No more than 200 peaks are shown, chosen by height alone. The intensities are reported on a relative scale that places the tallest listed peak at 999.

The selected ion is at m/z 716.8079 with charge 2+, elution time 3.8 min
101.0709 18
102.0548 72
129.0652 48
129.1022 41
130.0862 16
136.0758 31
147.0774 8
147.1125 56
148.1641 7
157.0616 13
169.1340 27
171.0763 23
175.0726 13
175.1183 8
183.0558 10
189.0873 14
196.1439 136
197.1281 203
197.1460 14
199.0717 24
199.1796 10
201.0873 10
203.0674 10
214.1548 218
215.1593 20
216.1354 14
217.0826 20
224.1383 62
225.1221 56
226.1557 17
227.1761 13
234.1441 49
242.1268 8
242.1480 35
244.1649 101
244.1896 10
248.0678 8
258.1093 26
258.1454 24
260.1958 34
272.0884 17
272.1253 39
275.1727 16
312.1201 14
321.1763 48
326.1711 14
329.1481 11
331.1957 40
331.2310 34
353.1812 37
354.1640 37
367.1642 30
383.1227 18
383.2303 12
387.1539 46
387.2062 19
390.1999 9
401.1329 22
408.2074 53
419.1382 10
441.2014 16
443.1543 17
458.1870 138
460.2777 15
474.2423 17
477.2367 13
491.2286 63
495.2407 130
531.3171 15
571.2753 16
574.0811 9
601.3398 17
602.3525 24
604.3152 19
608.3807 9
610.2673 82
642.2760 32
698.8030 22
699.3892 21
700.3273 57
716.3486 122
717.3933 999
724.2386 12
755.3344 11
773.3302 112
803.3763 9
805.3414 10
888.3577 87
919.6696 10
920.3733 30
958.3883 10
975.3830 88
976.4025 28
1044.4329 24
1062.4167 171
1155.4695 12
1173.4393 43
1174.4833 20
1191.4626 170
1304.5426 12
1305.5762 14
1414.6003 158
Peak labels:
ion	m/z
y1 +K	147.1125
y2 +S	234.1441
y3 +S	321.1763
y4 +S	408.2074
y5 +S	495.2407
y6 +D	610.2673
y7 +Y	773.3302
y8 +D	888.3577
y9 +S	975.3830
y10 +S	1062.4167
y11 +E	1191.4626
y12 +I	1304.5426
b2 +QI	242.1480
y1-H2O	129.1022
y1-NH3	130.0862
y2-H2O	216.1354
y4-H2O	390.1999
b2-H2O	224.1383
b2-NH3	225.1221
b3-H2O	353.1812
b3-NH3	354.1640
b4-NH3	441.2014
b6-H2O	642.2760
b7-H2O	805.3414
a1	101.0709
a2	214.1548
internal-SS-CO	147.0774
internal-SS-H2O	157.0616
internal-SS	175.0726
internal-ES-CO	189.0873
internal-ES-H2O	199.0717
internal-SD	203.0674
internal-ES	217.0826
internal-ESSD	419.1382
immonium E	102.0548
immonium Y	136.0758
a2 isotope	215.1593
Assignment: QIESSDYDSSSSK 99%
Modified residues: none
Formula: C57H89N15O28
Calculated mass: 1431.6001 Da
Explained intensity: 38%
Bond coverage: 12 of 12
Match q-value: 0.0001

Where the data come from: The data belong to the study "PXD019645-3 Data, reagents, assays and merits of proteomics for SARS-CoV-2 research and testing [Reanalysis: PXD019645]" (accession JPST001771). Recorded for this sample: material: cells. Proteins were cut into peptides with trypsin. Instrument: Orbitrap Fusion Lumos.